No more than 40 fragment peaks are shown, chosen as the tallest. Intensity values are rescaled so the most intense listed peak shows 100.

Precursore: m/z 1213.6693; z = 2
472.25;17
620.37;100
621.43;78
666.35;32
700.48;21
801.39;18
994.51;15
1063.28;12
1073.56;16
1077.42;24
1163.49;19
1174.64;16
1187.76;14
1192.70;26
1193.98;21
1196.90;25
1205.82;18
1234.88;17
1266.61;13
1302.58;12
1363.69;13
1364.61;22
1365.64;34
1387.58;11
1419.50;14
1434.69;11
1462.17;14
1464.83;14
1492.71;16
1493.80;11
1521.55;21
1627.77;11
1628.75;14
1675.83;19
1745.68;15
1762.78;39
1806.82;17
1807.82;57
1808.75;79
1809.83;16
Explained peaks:
  620.37 y3
  1063.28 y7
  472.25 b2
  1363.69 b10
  1806.82 b14
Candidate sequences:
* [TMT6plex]-EIINTYTEAVQTVDPFK[TMT6plex] (prob. 90%)
Modified residues: a TMT 6/10/11-plex tag on the N-terminus and a TMT 6/10/11-plex tag on K17; Chemical formula: C105[13C]8H178N22[15N]2O34; Monoisotopic mass: 2425.3146 Da; Mass error: +3.9 ppm; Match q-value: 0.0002; Protein match: Pre-mRNA-splicing factor SYF1 (Xab2, Q9DCD2); Species: Mus musculus; Stretches of unproven order: E1-I2, I3-V10, Q11-D14, P15-K17

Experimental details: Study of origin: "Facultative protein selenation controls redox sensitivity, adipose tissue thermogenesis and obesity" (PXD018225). The analysed material came from Mus musculus. Cleavage enzyme: trypsin. Instrument and fragmentation method: LTQ Orbitrap Velos, CID. The fragment scans are low resolution (about ±0.5 m/z).